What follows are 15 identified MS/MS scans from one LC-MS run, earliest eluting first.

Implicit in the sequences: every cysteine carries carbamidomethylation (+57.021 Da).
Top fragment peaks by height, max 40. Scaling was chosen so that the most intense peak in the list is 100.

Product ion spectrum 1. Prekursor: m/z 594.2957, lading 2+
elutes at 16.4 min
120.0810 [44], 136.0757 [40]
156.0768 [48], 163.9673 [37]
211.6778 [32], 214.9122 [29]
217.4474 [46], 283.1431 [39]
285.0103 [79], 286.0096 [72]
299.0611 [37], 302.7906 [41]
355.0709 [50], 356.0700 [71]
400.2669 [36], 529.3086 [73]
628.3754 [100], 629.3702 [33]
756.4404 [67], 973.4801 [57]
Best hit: VDGCQVERPK
Confidence in the match: confident
Matched intensity: 32%
Assignments:
y5 628.3754
y4 529.3086
y6 756.4404
y8 973.4801
y3 400.2669

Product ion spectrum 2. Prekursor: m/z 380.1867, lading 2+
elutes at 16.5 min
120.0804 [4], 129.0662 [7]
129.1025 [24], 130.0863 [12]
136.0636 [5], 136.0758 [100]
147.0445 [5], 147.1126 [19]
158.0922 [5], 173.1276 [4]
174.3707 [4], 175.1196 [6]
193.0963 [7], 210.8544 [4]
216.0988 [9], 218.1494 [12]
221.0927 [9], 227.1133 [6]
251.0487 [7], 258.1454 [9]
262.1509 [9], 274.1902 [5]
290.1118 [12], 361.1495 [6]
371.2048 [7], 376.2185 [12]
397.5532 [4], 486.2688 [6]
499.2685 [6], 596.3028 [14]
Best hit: YGYSAAK
Confidence in the match: confident
Matched intensity: 62%
Assignments:
imm. Y 136.0758
y1-H2O 129.1025
y1 147.1126
y6 596.3028
y2 218.1494
y1-NH3 130.0863
y4 376.2185
b2 221.0927
a2 193.0963

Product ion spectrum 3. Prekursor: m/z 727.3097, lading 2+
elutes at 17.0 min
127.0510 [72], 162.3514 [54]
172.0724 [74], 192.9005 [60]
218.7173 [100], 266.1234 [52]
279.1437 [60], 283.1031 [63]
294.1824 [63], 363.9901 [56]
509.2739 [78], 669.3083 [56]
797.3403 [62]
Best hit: GNQGQGDGACTNFK
Confidence in the match: fairly confident
Matched intensity: 39%
Assignments:
y4 509.2739
b2 172.0724
b3-NH3 283.1031
y2 294.1824
y5 669.3083

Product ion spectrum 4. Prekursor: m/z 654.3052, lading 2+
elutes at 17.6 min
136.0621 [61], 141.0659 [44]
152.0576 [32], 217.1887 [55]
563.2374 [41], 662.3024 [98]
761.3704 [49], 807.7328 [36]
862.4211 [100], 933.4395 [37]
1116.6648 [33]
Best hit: GTDTATVVNNCR
Confidence in the match: fairly confident
Matched intensity: 63%
Assignments:
y7 862.4211
y5 662.3024
y6 761.3704
b2-H2O 141.0659
y4 563.2374
y8 933.4395

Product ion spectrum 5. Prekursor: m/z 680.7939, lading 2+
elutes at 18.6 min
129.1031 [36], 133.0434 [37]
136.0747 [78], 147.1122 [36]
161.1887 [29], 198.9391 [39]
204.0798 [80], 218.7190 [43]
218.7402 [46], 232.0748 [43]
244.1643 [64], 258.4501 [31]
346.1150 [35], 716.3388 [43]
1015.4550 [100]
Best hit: CANPSDCVQGPR
Confidence in the match: fairly confident
Matched intensity: 46%
Assignments:
y9 1015.4550
a2 204.0798
b2 232.0748
y6 716.3388
a1 133.0434
b3 346.1150

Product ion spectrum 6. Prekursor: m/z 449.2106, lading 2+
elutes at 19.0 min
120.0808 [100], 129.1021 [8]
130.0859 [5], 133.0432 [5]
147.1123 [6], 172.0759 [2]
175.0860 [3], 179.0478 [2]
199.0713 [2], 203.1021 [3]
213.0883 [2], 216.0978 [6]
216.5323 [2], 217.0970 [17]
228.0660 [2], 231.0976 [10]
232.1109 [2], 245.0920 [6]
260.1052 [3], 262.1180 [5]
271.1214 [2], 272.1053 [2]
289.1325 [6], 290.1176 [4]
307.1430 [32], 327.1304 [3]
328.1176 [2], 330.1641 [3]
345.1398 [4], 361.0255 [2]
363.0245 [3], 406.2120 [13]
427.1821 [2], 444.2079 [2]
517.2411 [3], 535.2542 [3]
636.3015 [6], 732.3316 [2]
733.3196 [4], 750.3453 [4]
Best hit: FNTEVCK
Confidence in the match: confident
Matched intensity: 86%
Assignments:
imm. F 120.0808
y2 307.1430
y3 406.2120
int TE 231.0976
y1-H2O 129.1021
b2-NH3 245.0920
y2-H2O 289.1325
int NT 216.0978
y5 636.3015
y1 147.1123
y1-NH3 130.0859
imm. C(cam) 133.0432
b2 262.1180
int NTE 345.1398
y6-NH3 733.3196
y6 750.3453
y2-NH3 290.1176
int NTE-H2O 327.1304
int TE-CO 203.1021
y4 535.2542
int VC 260.1052
int TEV 330.1641
y4-H2O 517.2411
int VC-CO 232.1109
int TE-H2O 213.0883
y6-H2O 732.3316
int NTEV 444.2079

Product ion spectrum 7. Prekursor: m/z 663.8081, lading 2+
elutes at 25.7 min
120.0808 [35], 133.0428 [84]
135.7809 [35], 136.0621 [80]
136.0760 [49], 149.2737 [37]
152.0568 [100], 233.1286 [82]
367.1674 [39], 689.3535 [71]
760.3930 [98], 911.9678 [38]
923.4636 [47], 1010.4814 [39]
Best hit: VGCSYAGVSAEAR
Confidence in the match: fairly confident
Matched intensity: 47%
Assignments:
y8 760.3930
imm. C(cam) 133.0428
y7 689.3535
imm. Y 136.0760
y9 923.4636
y10 1010.4814

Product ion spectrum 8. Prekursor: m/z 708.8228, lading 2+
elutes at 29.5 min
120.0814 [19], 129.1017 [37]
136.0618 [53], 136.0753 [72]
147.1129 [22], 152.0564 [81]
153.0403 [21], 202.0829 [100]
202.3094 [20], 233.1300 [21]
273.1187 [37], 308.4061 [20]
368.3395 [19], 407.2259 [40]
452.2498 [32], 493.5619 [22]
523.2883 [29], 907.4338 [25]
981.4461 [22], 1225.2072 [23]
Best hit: SGGAYDANSAATGFK
Confidence in the match: fairly confident
Matched intensity: 49%
Assignments:
b3 202.0829
imm. Y 136.0753
b4 273.1187
y1-H2O 129.1017
y4 452.2498
y5 523.2883
y1 147.1129
imm. F 120.0814

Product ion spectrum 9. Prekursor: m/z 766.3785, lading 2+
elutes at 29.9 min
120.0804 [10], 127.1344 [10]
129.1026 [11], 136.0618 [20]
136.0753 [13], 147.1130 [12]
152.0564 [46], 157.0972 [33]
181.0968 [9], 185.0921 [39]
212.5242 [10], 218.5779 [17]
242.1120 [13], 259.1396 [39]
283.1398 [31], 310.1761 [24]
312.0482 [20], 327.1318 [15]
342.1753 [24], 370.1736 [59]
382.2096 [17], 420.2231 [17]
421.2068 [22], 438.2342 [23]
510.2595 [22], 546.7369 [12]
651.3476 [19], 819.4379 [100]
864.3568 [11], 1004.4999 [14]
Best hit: QNTPSGQPANVQYK
Confidence in the match: fairly confident
Matched intensity: 56%
Assignments:
y7 819.4379
int PSGQ 370.1736
int GQP 283.1398
y2 310.1761
int NVQ 342.1753
y3 438.2342
y3-NH3 421.2068
y5 651.3476
y3-H2O 420.2231
int PANV 382.2096
b3-NH3 327.1318
int PSG 242.1120
imm. Y 136.0753
y1 147.1130
y1-H2O 129.1026

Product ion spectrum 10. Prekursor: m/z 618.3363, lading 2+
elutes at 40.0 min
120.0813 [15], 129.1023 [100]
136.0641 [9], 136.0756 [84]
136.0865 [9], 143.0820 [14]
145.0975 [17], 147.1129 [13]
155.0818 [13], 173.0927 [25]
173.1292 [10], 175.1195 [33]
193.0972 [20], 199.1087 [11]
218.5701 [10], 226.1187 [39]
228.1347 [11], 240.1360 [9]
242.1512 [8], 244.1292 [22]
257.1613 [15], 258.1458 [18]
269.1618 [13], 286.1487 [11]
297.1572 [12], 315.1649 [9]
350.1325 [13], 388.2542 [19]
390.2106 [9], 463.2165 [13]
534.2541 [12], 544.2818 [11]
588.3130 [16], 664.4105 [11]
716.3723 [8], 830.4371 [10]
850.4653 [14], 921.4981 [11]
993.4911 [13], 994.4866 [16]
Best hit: AATAAADYLIQK
Confidence in the match: confident
Matched intensity: 56%
Assignments:
y1-H2O 129.1023
imm. Y 136.0756
b3-H2O 226.1187
b3 244.1292
y3 388.2542
y2-NH3 258.1458
y2-H2O 257.1613
b2 143.0820
y7 850.4653
int ADYL 463.2165
y1 147.1129
int ADY 350.1325
b4-H2O 297.1572
y8 921.4981
y5 664.4105
b4 315.1649

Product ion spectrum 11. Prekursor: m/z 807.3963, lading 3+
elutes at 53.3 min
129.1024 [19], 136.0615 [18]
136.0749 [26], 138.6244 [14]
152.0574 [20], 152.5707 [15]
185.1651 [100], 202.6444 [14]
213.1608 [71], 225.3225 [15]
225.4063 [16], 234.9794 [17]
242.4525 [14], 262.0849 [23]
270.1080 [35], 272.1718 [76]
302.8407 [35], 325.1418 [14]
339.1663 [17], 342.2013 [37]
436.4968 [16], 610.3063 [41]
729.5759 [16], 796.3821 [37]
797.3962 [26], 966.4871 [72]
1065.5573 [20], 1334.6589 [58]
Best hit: LVEINM[+15.9949]AGNQPGDVGLWNSHPR
Confidence in the match: fairly confident
Matched intensity: 65%
Assignments:
a2 185.1651
y2 272.1718
y8 966.4871
b2 213.1608
y12 1334.6589
y5 610.3063
y6 796.3821
b3 342.2013
int PGD 270.1080
int NM[+15.9949] 262.0849
y9 1065.5573

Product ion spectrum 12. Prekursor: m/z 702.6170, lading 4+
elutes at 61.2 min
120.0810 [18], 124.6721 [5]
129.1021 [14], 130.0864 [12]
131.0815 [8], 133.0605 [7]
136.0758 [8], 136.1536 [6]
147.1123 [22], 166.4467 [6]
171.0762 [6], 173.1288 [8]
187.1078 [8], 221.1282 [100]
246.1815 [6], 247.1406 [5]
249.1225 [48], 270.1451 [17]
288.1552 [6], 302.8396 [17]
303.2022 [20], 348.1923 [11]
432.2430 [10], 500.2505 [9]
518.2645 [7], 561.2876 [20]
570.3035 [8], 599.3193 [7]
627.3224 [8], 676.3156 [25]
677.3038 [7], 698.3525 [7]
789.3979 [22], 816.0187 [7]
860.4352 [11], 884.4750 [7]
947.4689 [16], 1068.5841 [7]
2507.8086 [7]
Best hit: TFVSTVSAGTLAGLRGDQVSALDEEGVK
Confidence in the match: fairly confident
Matched intensity: 74%
Assignments:
a2 221.1282
b2 249.1225
y6 676.3156
y7 789.3979
y1 147.1123
y3 303.2022
y5 561.2876
imm. F 120.0810
int VST-H2O 270.1451
y9 947.4689
y1-H2O 129.1021
y1-NH3 130.0864
b3 348.1923
y8 860.4352
y4 432.2430
int VS 187.1078
precursor-NH3++++ 698.3525
b5-H2O 518.2645
int VST 288.1552
y2 246.1815

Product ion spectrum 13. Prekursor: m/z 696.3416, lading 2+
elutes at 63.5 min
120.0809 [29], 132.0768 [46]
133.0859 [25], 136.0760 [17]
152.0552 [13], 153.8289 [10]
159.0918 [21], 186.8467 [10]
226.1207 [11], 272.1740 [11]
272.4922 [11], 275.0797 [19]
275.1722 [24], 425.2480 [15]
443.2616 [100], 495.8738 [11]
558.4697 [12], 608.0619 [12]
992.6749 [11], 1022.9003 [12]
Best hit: NCFDLWIPAGAK
Confidence in the match: fairly confident
Matched intensity: 48%
Assignments:
y5 443.2616
imm. F 120.0809
y3 275.1722
imm. W 159.0918
b2 275.0797
int PAG 226.1207

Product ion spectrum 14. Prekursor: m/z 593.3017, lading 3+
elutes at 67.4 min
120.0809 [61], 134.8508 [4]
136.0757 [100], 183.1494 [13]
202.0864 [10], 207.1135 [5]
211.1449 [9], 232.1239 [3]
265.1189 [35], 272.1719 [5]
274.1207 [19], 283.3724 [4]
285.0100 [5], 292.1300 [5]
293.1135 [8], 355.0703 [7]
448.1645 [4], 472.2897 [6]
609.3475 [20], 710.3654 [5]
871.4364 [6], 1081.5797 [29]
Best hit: YEGSFLPLFDHVTPR
Confidence in the match: fairly confident
Matched intensity: 87%
Assignments:
imm. Y 136.0757
imm. F 120.0809
a2 265.1189
y9 1081.5797
y5 609.3475
int GSF-H2O 274.1207
int LP-CO 183.1494
int LP 211.1449
b2 293.1135
y4 472.2897
y7 871.4364
y2 272.1719
int GSF 292.1300

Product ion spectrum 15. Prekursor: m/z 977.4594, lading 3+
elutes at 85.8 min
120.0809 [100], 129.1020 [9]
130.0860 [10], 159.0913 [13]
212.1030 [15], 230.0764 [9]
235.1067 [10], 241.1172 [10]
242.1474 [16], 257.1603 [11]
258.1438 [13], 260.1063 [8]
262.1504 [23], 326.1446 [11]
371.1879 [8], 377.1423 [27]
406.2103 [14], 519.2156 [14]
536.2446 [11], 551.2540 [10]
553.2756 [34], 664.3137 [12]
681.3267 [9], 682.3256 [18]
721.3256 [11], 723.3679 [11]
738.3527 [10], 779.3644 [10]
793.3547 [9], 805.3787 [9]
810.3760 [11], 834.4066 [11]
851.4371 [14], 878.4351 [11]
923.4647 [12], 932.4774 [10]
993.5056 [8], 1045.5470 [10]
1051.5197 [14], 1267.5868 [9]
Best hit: NPNNLQGIAAFNDFFSEGALQEFMQK
Confidence in the match: confident
Matched intensity: 78%
Assignments:
imm. F 120.0809
b5 553.2756
int FND 377.1423
y5 682.3256
int LQ 242.1474
b2 212.1030
y9 1051.5197
b8 851.4371
y3 406.2103
y2-NH3 258.1438
y7 923.4647
b6-NH3 664.3137
b7-NH3 721.3256
b3 326.1446
y6 810.3760
b8-NH3 834.4066
b5-NH3 536.2446
y2-H2O 257.1603
b7 738.3527
int FS 235.1067
y1-NH3 130.0860
b6 681.3267
y11 1267.5868
y1-H2O 129.1020
int ND 230.0764
y6-NH3 793.3547
int LQE 371.1879
b10 993.5056
int MQ 260.1063

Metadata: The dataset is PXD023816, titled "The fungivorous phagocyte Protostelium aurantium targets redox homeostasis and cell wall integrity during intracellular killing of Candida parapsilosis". Species listed for the study: Lodderomyces parapsilosis and Planoprotostelium fungivorum. Amoebae sonicated; granule-enriched pellet extracted with 2% acetic acid, concentrated (10 kDa filter), reduced, alkylated, precipitated, trypsin/LysC digested; nano-LC (Acclaim PepMap C18, 50 cm) on Q Exactive HF, positive mode, data-dependent Top15 HCD. Digestion of the proteins employed trypsin. Mass spectrometer used: Q Exactive HF.